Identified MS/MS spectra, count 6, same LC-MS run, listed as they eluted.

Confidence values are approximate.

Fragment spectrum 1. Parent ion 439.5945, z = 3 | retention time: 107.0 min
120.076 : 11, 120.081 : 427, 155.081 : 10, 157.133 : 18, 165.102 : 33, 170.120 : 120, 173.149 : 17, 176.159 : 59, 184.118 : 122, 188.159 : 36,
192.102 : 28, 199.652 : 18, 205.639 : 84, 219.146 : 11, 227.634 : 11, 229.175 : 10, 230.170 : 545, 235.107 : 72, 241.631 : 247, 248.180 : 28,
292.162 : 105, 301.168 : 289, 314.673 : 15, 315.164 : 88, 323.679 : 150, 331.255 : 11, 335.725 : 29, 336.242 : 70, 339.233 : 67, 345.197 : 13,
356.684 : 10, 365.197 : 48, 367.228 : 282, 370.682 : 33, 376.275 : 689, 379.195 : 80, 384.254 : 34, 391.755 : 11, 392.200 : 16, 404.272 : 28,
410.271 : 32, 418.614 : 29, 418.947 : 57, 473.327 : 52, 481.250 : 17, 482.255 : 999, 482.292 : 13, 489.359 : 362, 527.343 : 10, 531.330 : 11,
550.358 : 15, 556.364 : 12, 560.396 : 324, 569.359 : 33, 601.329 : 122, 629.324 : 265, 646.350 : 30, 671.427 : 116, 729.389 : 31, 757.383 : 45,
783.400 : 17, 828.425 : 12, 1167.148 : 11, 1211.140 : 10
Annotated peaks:
376.275 → y1 +K[+229.1629]
489.359 → y2 +L
560.396 → y3 +A
367.228 → b1 +[+229.1629]-H
184.118 → b1++
482.255 → b2 +D
241.631 → b2++
629.324 → b3 +F
315.164 → b3++
757.383 → b4 +Q
379.195 → b4++
828.425 → b5 +A
671.427 → y4-NH3
370.682 → b4-NH3++
339.233 → a1
601.329 → a3
729.389 → a4
120.081 → immonium F
230.170 → whole tag
ID: [+229.1629]-HDFQALK[+229.1629]
Est. probability: 0.99
PTMs: a TMT 6/10/11-plex tag on the N-terminus and a TMT 6/10/11-plex tag on K7; Protein match: Interferon-stimulated gene 20 kDa protein (ISG20, Q96AZ6); Measured neutral mass: 1315.762 Da

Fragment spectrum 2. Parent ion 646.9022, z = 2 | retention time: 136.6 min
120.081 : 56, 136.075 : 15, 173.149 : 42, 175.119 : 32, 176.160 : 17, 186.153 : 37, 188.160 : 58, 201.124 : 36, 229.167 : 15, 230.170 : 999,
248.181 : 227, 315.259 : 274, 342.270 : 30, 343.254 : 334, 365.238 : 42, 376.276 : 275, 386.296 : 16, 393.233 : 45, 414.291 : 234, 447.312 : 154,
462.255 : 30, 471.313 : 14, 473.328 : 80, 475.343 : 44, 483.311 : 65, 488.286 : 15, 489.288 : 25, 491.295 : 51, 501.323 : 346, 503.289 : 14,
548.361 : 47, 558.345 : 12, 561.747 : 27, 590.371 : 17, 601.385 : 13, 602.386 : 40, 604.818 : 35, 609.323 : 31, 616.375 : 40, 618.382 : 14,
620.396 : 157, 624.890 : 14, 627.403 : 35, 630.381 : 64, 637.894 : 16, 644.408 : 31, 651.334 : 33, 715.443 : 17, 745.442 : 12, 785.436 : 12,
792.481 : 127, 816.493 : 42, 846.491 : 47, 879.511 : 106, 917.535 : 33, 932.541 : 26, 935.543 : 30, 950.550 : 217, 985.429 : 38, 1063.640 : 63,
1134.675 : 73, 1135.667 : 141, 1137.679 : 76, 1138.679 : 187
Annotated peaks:
376.276 → y1 +K[+229.1629]
447.312 → y2 +A
548.361 → y3 +T
792.481 → y5 +FP
879.511 → y6 +S
950.550 → y7 +A
343.254 → b1 +[+229.1629]-I
414.291 → b2 +A
501.323 → b3 +S
745.442 → b5 +FP
846.491 → b6 +T
917.535 → b7 +A
627.403 → y4-H2O
932.541 → y7-H2O
483.311 → b3-H2O
630.381 → b4-H2O
315.259 → a1
386.296 → a2
473.328 → a3
637.894 → prec-H2O++
120.081 → immonium F
230.170 → whole tag
ID: [+229.1629]-IASFPTAK[+229.1629]
Est. probability: 0.99
PTMs: a TMT 6/10/11-plex tag on the N-terminus and a TMT 6/10/11-plex tag on K8; Protein match: G-rich sequence factor 1 (GRSF1, Q12849); Measured neutral mass: 1291.790 Da

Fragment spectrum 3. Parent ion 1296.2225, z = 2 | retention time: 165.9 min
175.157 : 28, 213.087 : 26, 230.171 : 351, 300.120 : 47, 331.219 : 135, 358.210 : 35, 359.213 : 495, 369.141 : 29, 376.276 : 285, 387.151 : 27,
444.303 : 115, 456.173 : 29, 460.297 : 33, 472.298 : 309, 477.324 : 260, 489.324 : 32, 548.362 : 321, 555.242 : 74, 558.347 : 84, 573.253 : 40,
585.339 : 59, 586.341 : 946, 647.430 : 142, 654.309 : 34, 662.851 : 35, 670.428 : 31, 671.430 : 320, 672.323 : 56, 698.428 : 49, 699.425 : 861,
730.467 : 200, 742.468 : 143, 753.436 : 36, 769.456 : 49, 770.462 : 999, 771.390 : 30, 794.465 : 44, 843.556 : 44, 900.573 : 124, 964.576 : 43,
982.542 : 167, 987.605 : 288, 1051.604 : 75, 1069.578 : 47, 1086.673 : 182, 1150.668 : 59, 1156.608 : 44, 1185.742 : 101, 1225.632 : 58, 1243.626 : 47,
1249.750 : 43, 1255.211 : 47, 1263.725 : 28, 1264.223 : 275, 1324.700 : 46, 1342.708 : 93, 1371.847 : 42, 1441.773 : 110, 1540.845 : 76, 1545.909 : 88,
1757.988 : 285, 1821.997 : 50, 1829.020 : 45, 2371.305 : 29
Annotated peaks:
376.276 → y1 +K[+229.1629]
477.324 → y2 +T
548.362 → y3 +A
647.430 → y4 +V
794.465 → y5 +M[+15.9949]
964.576 → y7 +GL
1051.604 → y8 +S
1150.668 → y9 +V
1249.750 → y10 +V
1821.997 → y16
359.213 → b1 +[+229.1629]-E
472.298 → b2 +I
586.341 → b3 +N
699.425 → b4 +L
770.462 → b5 +A
982.542 → b7 +PD
1069.578 → b8 +S
1156.608 → b9 +S
1342.708 → b11 +SV
1441.773 → b12 +V
1540.845 → b13 +V
460.297 → y2-NH3
730.467 → y5-CH4SO
843.556 → y6-CH4SO
900.573 → y7-CH4SO
987.605 → y8-CH4SO
1086.673 → y9-CH4SO
1185.742 → y10-CH4SO
1371.847 → y12-CH4SO
1545.909 → y14-CH4SO
1757.988 → y16-CH4SO
1829.020 → y17-CH4SO
753.436 → b5-NH3
1225.632 → b10-H2O
1324.700 → b11-H2O
331.219 → a1
444.303 → a2
558.347 → a3
671.430 → a4
742.468 → a5
1264.223 → prec-CH4SO++
213.087 → internal-PD
300.120 → internal-PDS
387.151 → internal-PDSS
573.253 → internal-PDSSSV
230.171 → whole tag
ID: [+229.1629]-EINLAPDSSSVVVSGLM[+15.9949]VATK[+229.1629]
Est. probability: 0.99
PTMs: a TMT 6/10/11-plex tag on the N-terminus, oxidation on M17 and a TMT 6/10/11-plex tag on K21; Protein match: Fibronectin (FN1, P02751); Measured neutral mass: 2590.430 Da

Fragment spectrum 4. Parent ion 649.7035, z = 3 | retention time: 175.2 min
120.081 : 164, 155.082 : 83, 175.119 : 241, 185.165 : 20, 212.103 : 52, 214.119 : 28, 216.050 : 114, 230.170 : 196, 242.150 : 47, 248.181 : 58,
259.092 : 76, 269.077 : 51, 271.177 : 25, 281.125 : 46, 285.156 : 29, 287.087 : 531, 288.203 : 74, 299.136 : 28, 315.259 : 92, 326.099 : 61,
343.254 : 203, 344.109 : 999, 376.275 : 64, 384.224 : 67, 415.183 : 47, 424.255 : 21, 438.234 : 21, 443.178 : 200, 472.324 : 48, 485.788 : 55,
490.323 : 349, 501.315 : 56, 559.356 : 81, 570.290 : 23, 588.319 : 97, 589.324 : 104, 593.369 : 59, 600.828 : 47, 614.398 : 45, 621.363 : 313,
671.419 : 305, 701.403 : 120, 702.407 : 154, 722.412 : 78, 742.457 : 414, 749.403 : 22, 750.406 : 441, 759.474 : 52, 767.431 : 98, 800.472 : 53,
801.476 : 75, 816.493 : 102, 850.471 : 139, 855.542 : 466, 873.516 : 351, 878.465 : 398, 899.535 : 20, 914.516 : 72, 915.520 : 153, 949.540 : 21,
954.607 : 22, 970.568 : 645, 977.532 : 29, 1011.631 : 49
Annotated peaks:
175.119 → y1 +R
288.203 → y2 +L
472.324 → y4 +AL
559.356 → y5 +S
759.474 → y7 +SL
816.493 → y8 +G
873.516 → y9 +G
970.568 → y10 +P
485.788 → y10++
343.254 → b1 +[+229.1629]-I
490.323 → b2 +F
621.363 → b3 +M
750.406 → b4 +E
878.465 → b5 +Q
977.532 → b6 +V
271.177 → y2-NH3
315.259 → a1
593.369 → a3
722.412 → a4
850.471 → a5
949.540 → a6
155.082 → internal-PG
212.103 → internal-PGG
299.136 → internal-PGGS
120.081 → immonium F
230.170 → whole tag
ID: [+229.1629]-IFMEQVPGGSLSALLR
Est. probability: 0.99
PTMs: a TMT 6/10/11-plex tag on the N-terminus; Measured neutral mass: 1946.089 Da

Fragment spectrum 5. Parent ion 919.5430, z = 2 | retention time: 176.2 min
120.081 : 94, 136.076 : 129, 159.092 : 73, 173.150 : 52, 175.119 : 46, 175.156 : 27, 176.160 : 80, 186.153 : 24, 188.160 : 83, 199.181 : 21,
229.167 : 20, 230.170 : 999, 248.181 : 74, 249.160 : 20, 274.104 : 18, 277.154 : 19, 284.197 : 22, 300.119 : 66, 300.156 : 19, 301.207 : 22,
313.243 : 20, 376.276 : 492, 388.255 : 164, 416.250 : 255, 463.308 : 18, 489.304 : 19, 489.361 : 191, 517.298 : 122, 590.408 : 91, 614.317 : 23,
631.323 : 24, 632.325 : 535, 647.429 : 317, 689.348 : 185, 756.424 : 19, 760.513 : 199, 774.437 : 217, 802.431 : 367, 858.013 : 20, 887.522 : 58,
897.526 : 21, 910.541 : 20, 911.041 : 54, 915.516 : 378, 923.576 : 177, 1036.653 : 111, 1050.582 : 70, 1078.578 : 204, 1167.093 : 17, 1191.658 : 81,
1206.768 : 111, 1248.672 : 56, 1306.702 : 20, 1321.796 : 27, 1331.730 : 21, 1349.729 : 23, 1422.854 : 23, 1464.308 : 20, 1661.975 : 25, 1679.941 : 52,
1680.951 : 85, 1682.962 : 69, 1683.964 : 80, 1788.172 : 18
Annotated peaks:
376.276 → y1 +K[+229.1629]
489.361 → y2 +I
590.408 → y3 +T
647.429 → y4 +G
760.513 → y5 +L
923.576 → y6 +Y
1036.653 → y7 +L
1206.768 → y9 +GL
1321.796 → y10 +D
1422.854 → y11 +T
416.250 → b1 +[+229.1629]-W
517.298 → b2 +T
632.325 → b3 +D
689.348 → b4 +G
802.431 → b5 +L
915.516 → b6 +L
1078.578 → b7 +Y
1191.658 → b8 +L
1349.729 → b10 +GT
614.317 → b3-H2O
1331.730 → b10-H2O
388.255 → a1
489.304 → a2
774.437 → a5
887.522 → a6
1050.582 → a7
910.541 → prec-H2O++
911.041 → prec-NH3++
249.160 → internal-LY-CO
274.104 → internal-TDG
277.154 → internal-LY
284.197 → internal-GLL
136.076 → immonium Y
159.092 → immonium W
230.170 → whole tag
ID: [+229.1629]-WTDGLLYLGTIK[+229.1629]
Est. probability: 0.99
PTMs: a TMT 6/10/11-plex tag on the N-terminus and a TMT 6/10/11-plex tag on K12; Protein match: PHD finger protein 1 (PHF1, O43189); Measured neutral mass: 1837.071 Da

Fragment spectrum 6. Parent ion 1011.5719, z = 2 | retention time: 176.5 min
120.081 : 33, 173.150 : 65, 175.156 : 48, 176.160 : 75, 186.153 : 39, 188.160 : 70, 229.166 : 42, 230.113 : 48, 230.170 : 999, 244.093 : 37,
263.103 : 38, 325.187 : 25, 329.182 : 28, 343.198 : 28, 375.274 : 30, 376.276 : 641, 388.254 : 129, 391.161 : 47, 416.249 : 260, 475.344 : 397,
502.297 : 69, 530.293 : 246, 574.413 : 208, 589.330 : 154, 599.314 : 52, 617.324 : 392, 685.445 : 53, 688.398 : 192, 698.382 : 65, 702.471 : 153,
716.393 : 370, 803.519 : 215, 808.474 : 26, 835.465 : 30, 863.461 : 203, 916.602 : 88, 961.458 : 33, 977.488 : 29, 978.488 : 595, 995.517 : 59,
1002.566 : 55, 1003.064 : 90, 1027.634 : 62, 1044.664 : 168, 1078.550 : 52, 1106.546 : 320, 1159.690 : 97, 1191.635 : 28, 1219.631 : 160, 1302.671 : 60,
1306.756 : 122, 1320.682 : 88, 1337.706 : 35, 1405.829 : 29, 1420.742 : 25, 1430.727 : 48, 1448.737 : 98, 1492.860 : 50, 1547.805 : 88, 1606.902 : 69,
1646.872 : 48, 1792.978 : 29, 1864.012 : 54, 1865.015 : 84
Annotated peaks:
376.276 → y1 +K[+229.1629]
475.344 → y2 +V
574.413 → y3 +V
702.471 → y4 +Q
803.519 → y5 +T
916.602 → y6 +L
1044.664 → y7 +Q
1159.690 → y8 +D
1306.756 → y9 +F
1405.829 → y10 +V
1492.860 → y11 +S
1606.902 → y12 +N
416.249 → b1 +[+229.1629]-W
530.293 → b2 +N
617.324 → b3 +S
716.393 → b4 +V
863.461 → b5 +F
978.488 → b6 +D
1106.546 → b7 +Q
1219.631 → b8 +L
1320.682 → b9 +T
1448.737 → b10 +Q
1547.805 → b11 +V
1646.872 → b12 +V
685.445 → y4-NH3
1027.634 → y7-NH3
599.314 → b3-H2O
698.382 → b4-H2O
961.458 → b6-NH3
1302.671 → b9-H2O
1430.727 → b10-H2O
388.254 → a1
502.297 → a2
589.330 → a3
688.398 → a4
835.465 → a5
1078.550 → a7
1191.635 → a8
1420.742 → a10
1002.566 → prec-H2O++
1003.064 → prec-NH3++
230.113 → internal-TQ
244.093 → internal-DQ
263.103 → internal-FD
325.187 → internal-QLT-H2O
329.182 → internal-TQV
343.198 → internal-QLT
391.161 → internal-FDQ
120.081 → immonium F
230.170 → whole tag
ID: [+229.1629]-WNSVFDQLTQVVK[+229.1629]
Est. probability: 0.99
PTMs: a TMT 6/10/11-plex tag on the N-terminus and a TMT 6/10/11-plex tag on K13; Protein match: Dual specificity mitogen-activated protein kinase kinase 4 (MAP2K4, P45985); Measured neutral mass: 2021.129 Da

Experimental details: This one is from Homo sapiens. Digestion protease: trypsin. Recorded with HCD fragmentation (instrument: Q Exactive).